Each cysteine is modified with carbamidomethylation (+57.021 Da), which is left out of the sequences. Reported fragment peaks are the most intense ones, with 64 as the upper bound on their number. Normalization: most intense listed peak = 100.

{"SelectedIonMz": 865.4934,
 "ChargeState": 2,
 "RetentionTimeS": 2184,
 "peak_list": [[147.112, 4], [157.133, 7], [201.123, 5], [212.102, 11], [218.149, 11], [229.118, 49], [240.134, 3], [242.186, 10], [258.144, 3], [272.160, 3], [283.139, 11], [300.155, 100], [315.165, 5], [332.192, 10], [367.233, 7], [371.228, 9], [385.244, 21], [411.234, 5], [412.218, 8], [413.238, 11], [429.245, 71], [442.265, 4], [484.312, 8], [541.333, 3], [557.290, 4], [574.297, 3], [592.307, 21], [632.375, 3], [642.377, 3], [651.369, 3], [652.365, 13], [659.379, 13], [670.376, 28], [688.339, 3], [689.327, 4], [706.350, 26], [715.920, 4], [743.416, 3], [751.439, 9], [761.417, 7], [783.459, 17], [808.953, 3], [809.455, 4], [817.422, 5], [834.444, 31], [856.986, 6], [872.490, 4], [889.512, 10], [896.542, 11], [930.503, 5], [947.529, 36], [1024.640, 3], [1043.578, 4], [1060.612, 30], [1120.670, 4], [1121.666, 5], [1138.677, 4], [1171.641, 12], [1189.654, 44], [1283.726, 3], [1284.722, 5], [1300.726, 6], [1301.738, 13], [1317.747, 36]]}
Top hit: LDAIKEILKNYPNAK (very high)
Modified residues: none
Elemental formula: C79H132N20O23
Precursor mass error: -3.0 ppm
Bond coverage: 14 of 14
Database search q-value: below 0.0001
Measured neutral mass: 1728.972 Da
Order not shown by the fragments: none
Peaks accounted for: 147.11 [y1] | 218.15 [y2] | 332.19 [y3] | 429.25 [y4] | 592.31 [y5] | 706.35 [y6] | 834.44 [y7] | 947.53 [y8] | 1060.61 [y9] | 1189.65 [y10] | 1317.75 [y11] | 659.38 [y11^2] | 715.92 [y12^2] | 751.44 [y13^2] | 808.95 [y14^2] | 229.12 [b2] | 300.16 [b3] | 413.24 [b4] | 541.33 [b5] | 670.38 [b6] | 783.46 [b7] | 896.54 [b8] | 1024.64 [b9] | 1138.68 [b10] | 1301.74 [b11] | 651.37 [b11^2] | 315.17 [y3-NH3] | 411.23 [y4-H2O] | 412.22 [y4-NH3] | 689.33 [y6-NH3] | 817.42 [y7-NH3] | 930.50 [y8-NH3] | 1043.58 [y9-NH3] | 1171.64 [y10-H2O] | 1300.73 [y11-NH3] | 652.37 [b6-H2O] | 1120.67 [b10-H2O] | 1283.73 [b11-H2O] | 1284.72 [b11-NH3] | 201.12 [a2] | 272.16 [a3] | 385.24 [a4] | 642.38 [a6] | 856.99 [prec-NH3^2] | 212.10 [internal-PN] | 240.13 [internal-KE-H2O] | 242.19 [internal-IK] | 258.14 [internal-KE] | 283.14 [internal-PNA] | 371.23 [internal-IKE] | 442.27 [internal-AIKE] | 484.31 [internal-IKEI] | 809.46 [y14^2 isotope] | 1121.67 [b10-H2O isotope]

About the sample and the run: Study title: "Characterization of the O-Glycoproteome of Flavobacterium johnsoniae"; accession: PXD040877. This one is from Flavobacterium johnsoniae UW101. Digested with trypsin. Instrument for these spectra: Orbitrap Fusion Lumos.